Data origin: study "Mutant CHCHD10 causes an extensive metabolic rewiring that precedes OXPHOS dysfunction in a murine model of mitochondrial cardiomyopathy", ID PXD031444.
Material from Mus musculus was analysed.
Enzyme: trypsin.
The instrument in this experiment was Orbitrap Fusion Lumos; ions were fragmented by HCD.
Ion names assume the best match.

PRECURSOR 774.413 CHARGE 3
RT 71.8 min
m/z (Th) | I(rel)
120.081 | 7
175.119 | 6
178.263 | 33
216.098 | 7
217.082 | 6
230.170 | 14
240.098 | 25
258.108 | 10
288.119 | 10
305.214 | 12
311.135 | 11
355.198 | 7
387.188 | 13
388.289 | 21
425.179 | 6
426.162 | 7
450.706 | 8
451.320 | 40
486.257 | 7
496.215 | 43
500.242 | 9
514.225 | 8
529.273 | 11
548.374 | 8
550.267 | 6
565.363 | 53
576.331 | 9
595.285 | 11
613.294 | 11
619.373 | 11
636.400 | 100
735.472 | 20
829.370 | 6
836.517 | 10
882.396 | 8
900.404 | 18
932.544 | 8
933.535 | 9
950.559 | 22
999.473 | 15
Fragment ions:
  451.320 y1
  565.363 y2
  636.400 y3
  735.472 y4
  836.517 y5
  950.559 y6
  258.108 b2
  514.225 b5
  613.294 b6
  829.370 b8
  900.404 b9
  999.473 b10
  619.373 y3-NH3
  932.544 y6-H2O
  933.535 y6-NH3
  240.098 b2-H2O
  311.135 b3-H2O
  425.179 b4-H2O
  426.162 b4-NH3
  496.215 b5-H2O
  595.285 b6-H2O
  882.396 b9-H2O
  216.098 int NT
  217.082 int SE
  288.119 int SEA
  387.188 int AVSE
  305.214 whole tag
Sequence: EQANAVSEAVVSSVNTVANK[TMTpro] (0.99)
Bond coverage: 12 of 19 | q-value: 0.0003 | Protein match: Gamma-synuclein (Sncg, Q9Z0F7) | Protein positions: 61-80 | Observed mass: 2320.217 Da | Order taken from the database: E1-Q2, A3-A5, S7-E8, V11-V14